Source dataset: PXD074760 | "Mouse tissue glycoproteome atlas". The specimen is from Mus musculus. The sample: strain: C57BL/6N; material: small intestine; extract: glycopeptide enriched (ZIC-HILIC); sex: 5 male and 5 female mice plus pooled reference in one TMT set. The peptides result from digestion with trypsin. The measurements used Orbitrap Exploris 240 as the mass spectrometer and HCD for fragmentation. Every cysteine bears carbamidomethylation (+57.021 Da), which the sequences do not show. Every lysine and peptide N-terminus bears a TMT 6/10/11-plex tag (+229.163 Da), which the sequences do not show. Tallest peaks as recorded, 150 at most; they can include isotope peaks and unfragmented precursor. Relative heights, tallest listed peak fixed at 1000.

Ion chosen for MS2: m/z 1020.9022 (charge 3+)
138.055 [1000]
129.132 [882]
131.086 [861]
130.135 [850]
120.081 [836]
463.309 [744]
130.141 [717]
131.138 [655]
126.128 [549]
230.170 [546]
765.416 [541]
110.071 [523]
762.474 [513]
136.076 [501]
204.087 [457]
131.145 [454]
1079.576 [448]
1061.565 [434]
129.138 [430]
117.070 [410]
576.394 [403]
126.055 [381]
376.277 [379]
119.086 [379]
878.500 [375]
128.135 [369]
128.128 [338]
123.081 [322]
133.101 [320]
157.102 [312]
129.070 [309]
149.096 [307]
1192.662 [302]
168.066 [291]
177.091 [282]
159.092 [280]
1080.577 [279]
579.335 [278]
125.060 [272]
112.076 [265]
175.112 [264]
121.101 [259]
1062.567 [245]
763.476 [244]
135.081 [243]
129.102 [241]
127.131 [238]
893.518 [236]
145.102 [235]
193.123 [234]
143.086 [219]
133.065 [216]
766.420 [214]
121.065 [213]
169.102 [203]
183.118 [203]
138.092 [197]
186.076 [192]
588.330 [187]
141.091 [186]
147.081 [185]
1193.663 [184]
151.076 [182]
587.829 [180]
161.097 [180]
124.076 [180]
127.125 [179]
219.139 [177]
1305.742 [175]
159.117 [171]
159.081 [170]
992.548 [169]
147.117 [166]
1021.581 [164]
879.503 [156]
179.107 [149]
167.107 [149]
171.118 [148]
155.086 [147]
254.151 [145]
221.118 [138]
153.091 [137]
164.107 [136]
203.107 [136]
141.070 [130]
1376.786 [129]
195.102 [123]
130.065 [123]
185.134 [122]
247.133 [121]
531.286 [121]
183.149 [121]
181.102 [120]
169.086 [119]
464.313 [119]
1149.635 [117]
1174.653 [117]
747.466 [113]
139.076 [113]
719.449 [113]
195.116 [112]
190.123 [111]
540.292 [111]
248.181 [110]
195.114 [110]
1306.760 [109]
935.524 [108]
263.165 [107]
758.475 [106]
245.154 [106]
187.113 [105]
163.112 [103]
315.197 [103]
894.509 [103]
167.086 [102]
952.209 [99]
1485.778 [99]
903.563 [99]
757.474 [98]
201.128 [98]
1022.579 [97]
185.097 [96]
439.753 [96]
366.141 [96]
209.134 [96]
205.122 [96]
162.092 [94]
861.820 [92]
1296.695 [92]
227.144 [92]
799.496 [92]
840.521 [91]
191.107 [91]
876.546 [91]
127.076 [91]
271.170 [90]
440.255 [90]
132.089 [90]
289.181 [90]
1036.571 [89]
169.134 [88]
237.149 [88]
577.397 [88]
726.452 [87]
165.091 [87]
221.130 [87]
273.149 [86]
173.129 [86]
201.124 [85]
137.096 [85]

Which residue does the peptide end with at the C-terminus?
K, lysine.

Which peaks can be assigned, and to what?
120.08 immonium F, 126.13 tag reporter, 127.13 tag reporter, 127.13 tag reporter, 128.13 tag reporter, 128.14 tag reporter, 129.13 tag reporter, 129.14 tag reporter, 130.14 tag reporter, 130.14 tag reporter, 131.14 tag reporter, 131.15 tag reporter, 136.08 immonium Y, 159.09 immonium W, 230.17 intact tag, 376.28 y(1), 463.31 y(2), 464.31 y(2) isotope, 576.39 y(3), 577.40 y(3) isotope, 579.34 b(3), 762.47 y(4), 763.48 y(4) isotope, 765.42 b(4), 766.42 b(4) isotope, 878.50 b(5), 879.50 b(5) isotope, 893.52 y(5), 935.52 b(6), 992.55 b(7), 1061.57 b(8)-H2O, 1062.57 b(8)-H2O isotope, 1079.58 b(8), 1080.58 b(8) isotope, 1149.64 y(7), 1174.65 b(9)-H2O, 1192.66 b(9), 1193.66 b(9) isotope, 1296.70 y(8), 1305.74 b(10), 1376.79 b(11)

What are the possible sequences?
YSVWIGGSILASLSTFQQMWISK
Reliability: 0.99